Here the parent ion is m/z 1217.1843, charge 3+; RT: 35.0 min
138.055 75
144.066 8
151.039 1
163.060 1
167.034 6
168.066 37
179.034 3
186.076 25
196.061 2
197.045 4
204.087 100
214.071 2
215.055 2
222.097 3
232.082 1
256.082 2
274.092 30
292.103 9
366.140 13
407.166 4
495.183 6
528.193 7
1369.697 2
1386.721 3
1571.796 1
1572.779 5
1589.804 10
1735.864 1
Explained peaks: -
Match: unidentified
Observed mass: 3648.531 Da

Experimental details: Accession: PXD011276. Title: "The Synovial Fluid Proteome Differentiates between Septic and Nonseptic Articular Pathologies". Sample origin: Equus caballus. Synovial fluid treated with hyaluronidase, low-abundance proteins enriched with ProteoMiner beads, on-bead trypsin digestion with RapiGest; nano-LC C18 2 h gradient, Q Exactive HF positive DDA top12 HCD; Progenesis QI label-free quantification. Conditions of this sample: material: synovial fluid; health: healthy; collection: post mortem, abattoir; extract: ProteoMiner low-abundance protein enrichment, on-bead tryptic digest. The enzyme used for digestion was trypsin.